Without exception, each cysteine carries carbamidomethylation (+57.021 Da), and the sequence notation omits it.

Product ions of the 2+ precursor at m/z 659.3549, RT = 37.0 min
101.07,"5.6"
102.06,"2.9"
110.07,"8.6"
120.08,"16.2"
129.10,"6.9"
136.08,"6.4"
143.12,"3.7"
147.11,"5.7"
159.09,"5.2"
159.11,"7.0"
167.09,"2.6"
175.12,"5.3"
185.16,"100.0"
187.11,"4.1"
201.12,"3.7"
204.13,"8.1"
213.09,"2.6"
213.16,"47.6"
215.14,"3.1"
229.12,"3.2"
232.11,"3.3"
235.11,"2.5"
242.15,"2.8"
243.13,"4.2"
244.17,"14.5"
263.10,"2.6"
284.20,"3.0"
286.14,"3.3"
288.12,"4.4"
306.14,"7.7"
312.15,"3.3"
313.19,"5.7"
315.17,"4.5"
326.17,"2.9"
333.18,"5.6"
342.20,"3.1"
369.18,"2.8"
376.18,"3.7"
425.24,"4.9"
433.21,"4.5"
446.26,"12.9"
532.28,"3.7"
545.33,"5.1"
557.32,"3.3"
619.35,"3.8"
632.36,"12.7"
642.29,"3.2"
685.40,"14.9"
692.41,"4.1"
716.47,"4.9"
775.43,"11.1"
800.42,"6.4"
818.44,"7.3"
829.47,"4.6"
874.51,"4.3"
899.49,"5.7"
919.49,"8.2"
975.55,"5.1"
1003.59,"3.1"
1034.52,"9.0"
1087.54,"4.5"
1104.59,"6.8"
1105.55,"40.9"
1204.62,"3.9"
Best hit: LVADTWSVLEGK, probability 99%
PTMs: none | Molecular formula: C60H96N14O19 | Theoretical neutral mass: 1316.6976 Da | Mass error: -1.8 ppm | Share of listed intensity explained: 61% | Cleavages seen: 11 of 11 | Protein's organism: Homo sapiens | Measured neutral mass: 1316.695 Da | Stretches of unproven order: none
Identified fragments:
101.07,"5.6" <?>
102.06,"2.9" <Imm-E>
110.07,"8.6" <?>
120.08,"16.2" <?>
129.10,"6.9" <y1-H2O>
136.08,"6.4" <?>
143.12,"3.7" <?>
147.11,"5.7" <y1>
159.09,"5.2" <Imm-W>
159.11,"7.0" <?>
167.09,"2.6" <?>
175.12,"5.3" <?>
185.16,"100.0" <a2>
187.11,"4.1" <y2-NH3>
201.12,"3.7" <?>
204.13,"8.1" <y2>
213.09,"2.6" <?>
213.16,"47.6" <b2>
215.14,"3.1" <LE-CO internal>
229.12,"3.2" <?>
232.11,"3.3" <?>
235.11,"2.5" <?>
242.15,"2.8" <?>
243.13,"4.2" <LE internal>
244.17,"14.5" <?>
263.10,"2.6" <?>
284.20,"3.0" <b3>
286.14,"3.3" <VAD internal>
288.12,"4.4" <ADT internal>
306.14,"7.7" <?>
312.15,"3.3" <?>
313.19,"5.7" <?>
315.17,"4.5" <y3-H2O>
326.17,"2.9" <?>
333.18,"5.6" <y3>
342.20,"3.1" <VLE internal>
369.18,"2.8" <?>
376.18,"3.7" <?>
425.24,"4.9" <?>
433.21,"4.5" <?>
446.26,"12.9" <y4>
532.28,"3.7" <?>
545.33,"5.1" <y5>
557.32,"3.3" <?>
619.35,"3.8" <?>
632.36,"12.7" <y6>
642.29,"3.2" <?>
685.40,"14.9" <?>
692.41,"4.1" <?>
716.47,"4.9" <?>
775.43,"11.1" <?>
800.42,"6.4" <y7-H2O>
818.44,"7.3" <y7>
829.47,"4.6" <?>
874.51,"4.3" <?>
899.49,"5.7" <?>
919.49,"8.2" <y8>
975.55,"5.1" <?>
1003.59,"3.1" <?>
1034.52,"9.0" <y9>
1087.54,"4.5" <y10-H2O>
1104.59,"6.8" <?>
1105.55,"40.9" <y10>
1204.62,"3.9" <y11>

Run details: The specimen is from Homo sapiens. Recorded for this sample: run type: fraction series; strain: Hep3B; material: cells; health: hepatocellular carcinoma; method: Q Exactive, data-dependent LC-MS/MS; fraction: fraction 10. Fragmentation used: HCD.